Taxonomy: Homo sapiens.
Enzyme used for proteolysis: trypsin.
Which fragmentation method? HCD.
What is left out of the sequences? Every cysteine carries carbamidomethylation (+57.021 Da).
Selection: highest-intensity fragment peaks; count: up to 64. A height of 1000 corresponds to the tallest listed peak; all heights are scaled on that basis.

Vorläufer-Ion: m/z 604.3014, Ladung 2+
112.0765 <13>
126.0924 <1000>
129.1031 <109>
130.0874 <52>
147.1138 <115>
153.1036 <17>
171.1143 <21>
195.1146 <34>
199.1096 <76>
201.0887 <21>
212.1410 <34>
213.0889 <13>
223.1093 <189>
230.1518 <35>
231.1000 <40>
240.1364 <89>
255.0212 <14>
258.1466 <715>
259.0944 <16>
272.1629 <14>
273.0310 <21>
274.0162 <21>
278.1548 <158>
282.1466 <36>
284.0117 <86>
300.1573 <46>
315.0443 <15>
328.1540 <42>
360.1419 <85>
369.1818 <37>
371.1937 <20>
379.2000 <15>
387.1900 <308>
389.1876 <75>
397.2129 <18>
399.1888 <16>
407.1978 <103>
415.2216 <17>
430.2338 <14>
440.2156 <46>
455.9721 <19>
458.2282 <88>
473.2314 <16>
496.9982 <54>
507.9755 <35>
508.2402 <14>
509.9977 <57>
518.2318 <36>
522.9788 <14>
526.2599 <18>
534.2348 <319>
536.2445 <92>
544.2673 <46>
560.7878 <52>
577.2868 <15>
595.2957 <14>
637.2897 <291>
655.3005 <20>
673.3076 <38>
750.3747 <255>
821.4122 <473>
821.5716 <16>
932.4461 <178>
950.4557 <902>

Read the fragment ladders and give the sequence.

With m/z 604.3014 and charge 2+, the precursor has a neutral mass of 1206.588 Da.

From a start of water plus a proton (19.018), the y ions read from the C-terminal end:
y1 147.1138: +128.0960 = K
y2 278.1548: +131.0410 = M
y3 407.1978: +129.0430 = E
y4 536.2445: +129.0467 = E
y5 637.2897: +101.0452 = T
y6 750.3747: +113.0850 = L/I
y7 821.4122: +71.0375 = A
y8 950.4557: +129.0435 = E
Step from the last y ion to MH+: 257.14 = a gap that could be E + K, or R + T

With a proton (1.007) as the starting point, the b ladder from the N-terminus reads:
b2 258.1466: +257.1393 = a gap that could be E + K, or R + T
b3 387.1900: +129.0434 = E
b4 458.2282: +71.0382 = A

Reading, N- to C-terminus: <257.1393>EALTEEMK (unresolved stretches are given as masses). Leu and Ile weigh the same, so both are written L.

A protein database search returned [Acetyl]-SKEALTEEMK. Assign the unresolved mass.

[Acetyl]-SK weighs 257.138, for the gap of 257.1393.
Whole peptide: calculated 1206.580 Da, measured 1206.588.

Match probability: 85%
Not ruled out: SK[Acetyl]EALTEEMK 10%
Marked peaks under the best match:
y8	950.4557
b2	258.1466
y7	821.4122
b3	387.1900
y5	637.2897
y6	750.3747
y8-H2O	932.4461
y2	278.1548
y1	147.1138
y1-H2O	129.1031
y3	407.1978
y4	536.2445
b2-H2O	240.1364
b4	458.2282
internal TEE	360.1419
y3-H2O	389.1876
y1-NH3	130.0874
b4-H2O	440.2156
internal TE	231.1000
b3-H2O	369.1818
y4-H2O	518.2318
a2	230.1518
internal EA	201.0887
internal EALT	415.2216
internal EE	259.0944
p-H2O 2+	595.2957
a4	430.2338
internal TE-H2O	213.0889